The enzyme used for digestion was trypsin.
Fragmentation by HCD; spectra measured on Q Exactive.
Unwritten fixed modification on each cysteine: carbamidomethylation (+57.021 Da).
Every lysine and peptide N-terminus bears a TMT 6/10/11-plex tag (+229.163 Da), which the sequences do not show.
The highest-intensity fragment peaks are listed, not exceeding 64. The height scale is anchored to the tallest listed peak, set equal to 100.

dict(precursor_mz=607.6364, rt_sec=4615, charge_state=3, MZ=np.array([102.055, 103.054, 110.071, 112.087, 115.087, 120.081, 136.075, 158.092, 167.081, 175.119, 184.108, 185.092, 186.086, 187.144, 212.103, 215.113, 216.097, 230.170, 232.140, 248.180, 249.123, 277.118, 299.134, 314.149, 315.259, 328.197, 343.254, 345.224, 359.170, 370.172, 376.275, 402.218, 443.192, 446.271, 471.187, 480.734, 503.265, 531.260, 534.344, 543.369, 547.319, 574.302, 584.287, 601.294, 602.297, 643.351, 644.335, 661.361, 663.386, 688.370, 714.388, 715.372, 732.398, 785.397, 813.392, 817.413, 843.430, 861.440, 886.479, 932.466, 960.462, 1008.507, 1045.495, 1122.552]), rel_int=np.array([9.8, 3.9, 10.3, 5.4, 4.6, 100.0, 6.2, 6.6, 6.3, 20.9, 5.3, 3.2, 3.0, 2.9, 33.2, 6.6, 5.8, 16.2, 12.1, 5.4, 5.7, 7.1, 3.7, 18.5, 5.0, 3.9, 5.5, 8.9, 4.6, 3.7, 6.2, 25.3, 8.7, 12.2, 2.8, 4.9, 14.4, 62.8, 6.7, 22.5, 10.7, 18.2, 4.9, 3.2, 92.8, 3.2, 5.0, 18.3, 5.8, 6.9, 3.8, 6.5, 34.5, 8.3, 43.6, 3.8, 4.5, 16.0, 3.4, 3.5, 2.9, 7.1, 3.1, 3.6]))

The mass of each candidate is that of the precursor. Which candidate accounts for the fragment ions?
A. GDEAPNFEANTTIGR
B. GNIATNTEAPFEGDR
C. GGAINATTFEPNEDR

A
Count the b and y ions that match: 15 for A, 1 for B and 1 for C.

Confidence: 0.99
Assigned peaks: 102.06 [immonium E], 112.09 [immonium R-NH3], 120.08 [immonium F], 158.09 [y1-NH3], 175.12 [y1], 184.11 [internal PN-CO], 186.09 [internal AN], 212.10 [internal PN], 215.11 [y2-NH3], 216.10 [internal NT], 230.17 [intact tag], 232.14 [y2], 249.12 [internal FE-CO], 277.12 [internal FE], 328.20 [y3-NH3], 345.22 [y3], 359.17 [internal PNF], 402.22 [b2], 446.27 [y4], 503.27 [a3], 531.26 [b3], 547.32 [y5], 574.30 [a4], 584.29 [b4-H2O], 602.30 [b4], 643.35 [y6-H2O], 644.34 [y6-NH3], 661.36 [y6], 714.39 [y7-H2O], 715.37 [y7-NH3], 732.40 [y7], 785.40 [a6], 813.39 [b6], 843.43 [y8-H2O], 861.44 [y8], 932.47 [a7], 960.46 [b7], 1008.51 [y9], 1122.55 [y10]